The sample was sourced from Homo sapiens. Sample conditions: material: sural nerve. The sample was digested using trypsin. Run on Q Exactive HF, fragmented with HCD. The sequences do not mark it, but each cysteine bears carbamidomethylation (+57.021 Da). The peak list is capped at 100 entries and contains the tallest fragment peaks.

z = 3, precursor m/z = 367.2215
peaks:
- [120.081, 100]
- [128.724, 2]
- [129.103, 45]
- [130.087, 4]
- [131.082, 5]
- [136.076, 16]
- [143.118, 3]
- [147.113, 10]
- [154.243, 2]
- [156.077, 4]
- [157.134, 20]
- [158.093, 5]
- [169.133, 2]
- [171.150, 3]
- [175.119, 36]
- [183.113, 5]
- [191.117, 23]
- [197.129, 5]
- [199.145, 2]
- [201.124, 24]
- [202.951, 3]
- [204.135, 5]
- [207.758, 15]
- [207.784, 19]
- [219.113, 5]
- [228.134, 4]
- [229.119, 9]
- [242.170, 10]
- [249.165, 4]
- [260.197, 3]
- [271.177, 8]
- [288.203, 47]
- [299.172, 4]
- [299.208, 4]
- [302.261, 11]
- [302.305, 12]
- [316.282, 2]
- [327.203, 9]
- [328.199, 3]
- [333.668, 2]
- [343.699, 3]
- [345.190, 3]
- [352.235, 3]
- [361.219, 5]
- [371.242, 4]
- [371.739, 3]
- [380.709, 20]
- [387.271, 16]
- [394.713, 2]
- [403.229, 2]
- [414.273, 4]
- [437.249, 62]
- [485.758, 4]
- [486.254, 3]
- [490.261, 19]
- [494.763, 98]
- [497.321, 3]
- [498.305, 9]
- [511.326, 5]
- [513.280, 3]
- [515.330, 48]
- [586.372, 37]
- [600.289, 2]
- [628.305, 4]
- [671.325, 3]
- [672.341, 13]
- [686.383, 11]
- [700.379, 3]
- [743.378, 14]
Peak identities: 157.13 [a2]; 158.09 [y1-NH3]; 175.12 [y1]; 271.18 [y2-NH3]; 288.20 [y2]; 343.70 [y6++]; 361.22 [p-H2O+++]; 403.23 [y3]; 414.27 [b4]; 490.26 [y4]; 511.33 [b5]; 686.38 [y6]
Suggested sequence: AIKTPVSDLR
Conf.: 99%
Other contenders: none close
PTMs: none; Chemical formula: C48H86N14O15; Monoisotopic mass: 1098.6397 Da; Error: +2.7 ppm; Matched intensity: 18%; Cleavages seen: 6 of 9; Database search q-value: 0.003; From protein: Titin (TTN, Q8WZ42); Residues: 21548-21557; Organism: Homo sapiens; Stretches of unproven order: A1-T4